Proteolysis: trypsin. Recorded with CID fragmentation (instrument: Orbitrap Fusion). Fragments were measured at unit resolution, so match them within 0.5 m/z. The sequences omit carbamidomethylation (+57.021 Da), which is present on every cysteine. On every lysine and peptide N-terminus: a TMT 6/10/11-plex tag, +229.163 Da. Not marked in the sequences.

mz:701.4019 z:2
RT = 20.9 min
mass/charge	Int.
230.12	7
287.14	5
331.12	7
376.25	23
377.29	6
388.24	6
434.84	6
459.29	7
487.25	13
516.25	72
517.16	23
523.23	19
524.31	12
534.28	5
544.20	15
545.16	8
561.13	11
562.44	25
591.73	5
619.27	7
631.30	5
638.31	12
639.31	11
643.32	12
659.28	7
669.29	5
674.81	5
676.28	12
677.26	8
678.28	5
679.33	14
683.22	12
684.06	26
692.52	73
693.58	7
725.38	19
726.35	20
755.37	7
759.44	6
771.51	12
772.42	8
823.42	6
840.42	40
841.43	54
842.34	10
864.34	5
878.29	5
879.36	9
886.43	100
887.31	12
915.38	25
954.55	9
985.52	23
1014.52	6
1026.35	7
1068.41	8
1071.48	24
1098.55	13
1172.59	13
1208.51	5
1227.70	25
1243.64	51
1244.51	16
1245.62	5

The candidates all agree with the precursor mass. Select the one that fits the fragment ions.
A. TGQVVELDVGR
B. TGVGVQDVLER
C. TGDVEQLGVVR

TGVGVQDVLER, choice B.

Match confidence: firm, 99%
Identified fragments:
m/z 287.14: y2-NH3
m/z 331.12: b1
m/z 388.24: b2
m/z 459.29: a3
m/z 487.25: b3
m/z 516.25: y4
m/z 517.16: y4 isotope
m/z 544.20: b4
m/z 631.30: y5
m/z 643.32: b5
m/z 692.52: precursor-H2O 2+
m/z 759.44: y6
m/z 771.51: b6
m/z 840.42: y7-H2O
m/z 841.43: y7-NH3
m/z 842.34: y7-NH3 isotope
m/z 886.43: b7
m/z 887.31: b7 isotope
m/z 915.38: y8
m/z 985.52: b8
m/z 1014.52: y9
m/z 1071.48: y10
m/z 1098.55: b9
m/z 1227.70: b10